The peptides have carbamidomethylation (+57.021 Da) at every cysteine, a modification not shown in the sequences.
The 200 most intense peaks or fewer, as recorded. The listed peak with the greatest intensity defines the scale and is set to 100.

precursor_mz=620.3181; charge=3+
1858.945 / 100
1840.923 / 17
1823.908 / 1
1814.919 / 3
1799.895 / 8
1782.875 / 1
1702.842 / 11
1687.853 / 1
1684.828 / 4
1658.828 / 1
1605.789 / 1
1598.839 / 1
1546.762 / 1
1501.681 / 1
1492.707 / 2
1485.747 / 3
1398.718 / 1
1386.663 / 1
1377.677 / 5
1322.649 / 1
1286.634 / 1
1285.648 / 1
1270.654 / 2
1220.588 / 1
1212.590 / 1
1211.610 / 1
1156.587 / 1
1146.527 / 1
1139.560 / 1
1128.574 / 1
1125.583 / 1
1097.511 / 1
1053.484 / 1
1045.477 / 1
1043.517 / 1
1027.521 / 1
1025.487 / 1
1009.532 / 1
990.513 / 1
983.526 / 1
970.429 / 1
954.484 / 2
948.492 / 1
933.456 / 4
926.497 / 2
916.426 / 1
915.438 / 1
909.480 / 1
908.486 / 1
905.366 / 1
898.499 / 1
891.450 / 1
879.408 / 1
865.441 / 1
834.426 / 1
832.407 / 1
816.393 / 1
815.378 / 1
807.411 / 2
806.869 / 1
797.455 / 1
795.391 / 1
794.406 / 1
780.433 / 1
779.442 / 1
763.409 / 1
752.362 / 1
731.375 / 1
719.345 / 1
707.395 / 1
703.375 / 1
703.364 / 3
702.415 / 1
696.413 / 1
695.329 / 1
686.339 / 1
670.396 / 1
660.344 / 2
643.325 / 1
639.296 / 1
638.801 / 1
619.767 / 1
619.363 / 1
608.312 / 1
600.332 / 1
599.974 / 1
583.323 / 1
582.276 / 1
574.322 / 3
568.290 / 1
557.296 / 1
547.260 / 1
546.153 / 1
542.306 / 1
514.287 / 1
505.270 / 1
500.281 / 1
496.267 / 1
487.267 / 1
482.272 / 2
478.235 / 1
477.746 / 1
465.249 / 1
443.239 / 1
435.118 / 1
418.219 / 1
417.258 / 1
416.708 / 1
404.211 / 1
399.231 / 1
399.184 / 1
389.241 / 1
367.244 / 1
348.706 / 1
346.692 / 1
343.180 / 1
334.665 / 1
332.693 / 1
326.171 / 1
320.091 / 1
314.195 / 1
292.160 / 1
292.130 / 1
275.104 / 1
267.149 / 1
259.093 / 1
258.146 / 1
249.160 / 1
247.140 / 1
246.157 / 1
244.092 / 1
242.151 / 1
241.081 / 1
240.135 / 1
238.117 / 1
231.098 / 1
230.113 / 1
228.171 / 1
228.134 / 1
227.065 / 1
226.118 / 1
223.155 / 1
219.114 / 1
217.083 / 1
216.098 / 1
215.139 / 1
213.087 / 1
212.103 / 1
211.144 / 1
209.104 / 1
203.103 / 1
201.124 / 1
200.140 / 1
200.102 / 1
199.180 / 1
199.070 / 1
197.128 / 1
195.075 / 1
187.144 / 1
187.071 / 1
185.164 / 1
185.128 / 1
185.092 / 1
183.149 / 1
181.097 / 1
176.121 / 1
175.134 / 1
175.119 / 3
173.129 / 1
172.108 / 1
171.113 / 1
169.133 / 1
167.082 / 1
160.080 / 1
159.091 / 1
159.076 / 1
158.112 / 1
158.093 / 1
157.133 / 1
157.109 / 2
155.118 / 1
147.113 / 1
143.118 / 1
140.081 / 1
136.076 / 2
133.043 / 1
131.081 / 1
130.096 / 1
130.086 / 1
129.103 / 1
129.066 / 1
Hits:
  RPIDTLTETEEGWRR | 99%
Calculated monoisotopic mass: 1857.9333 Da; Precursor error: -0.5 ppm; Bonds covered: 12 of 14; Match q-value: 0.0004; Protein: Probable phosphoglycerate mutase GpmB (gpmB, A0A7H8U952); Location: 91-105; Organism: Enterobacter cloacae; Observed mass: 1857.932 Da
Marked peaks: 175.12 = y1 +R; 574.32 = y4 +GWR; 703.36 = y5 +E; 832.41 = y6 +E; 416.71 = y6^2; 933.46 = y7 +T; 582.28 = y9^2 +TE; 1377.68 = y11 +TL; 1492.71 = y12 +D; 1605.79 = y13 +I; 1702.84 = y14 +P; 568.29 = y14^3; 367.24 = b3 +RPI; 482.27 = b4 +D; 583.32 = b5 +T; 348.71 = b6^2 +L; 797.46 = b7 +T; 399.23 = b7^2; 926.50 = b8 +E; 1156.59 = b10 +TE; 1684.83 = b14; 157.11 = y1-H2O; 158.09 = y1-NH3; 314.20 = y2-NH3; 557.30 = y4-NH3; 686.34 = y5-NH3; 343.18 = y5-H2O^2; 815.38 = y6-NH3; 915.44 = y7-H2O; 916.43 = y7-NH3; 1045.48 = y8-NH3; 1146.53 = y9-NH3; 465.25 = b4-NH3; 779.44 = b7-H2O; 780.43 = b7-NH3; 908.49 = b8-H2O; 1009.53 = b9-H2O; 505.27 = b9-H2O^2; 1139.56 = b10-NH3; 898.50 = a8; 1858.95 = precursor; 326.17 = int. PID; 159.09 = immonium W; 158.11 = y1-H2O isotope; 176.12 = y1 isotope; 816.39 = y6-NH3 isotope; 909.48 = b8-H2O isotope

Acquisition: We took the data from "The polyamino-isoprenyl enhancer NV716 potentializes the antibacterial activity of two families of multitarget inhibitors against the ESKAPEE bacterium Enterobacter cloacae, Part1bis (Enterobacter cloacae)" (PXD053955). The sample derives from Enterobacter cloacae. Conditions of this sample: strain: ATCC 23355; material: cell lysate; extract: streptavidin enrichment of click-labelled proteins. Enzyme used for proteolysis: trypsin. Spectra from Q Exactive Plus. Note that fragments of known charge are reported as if singly charged.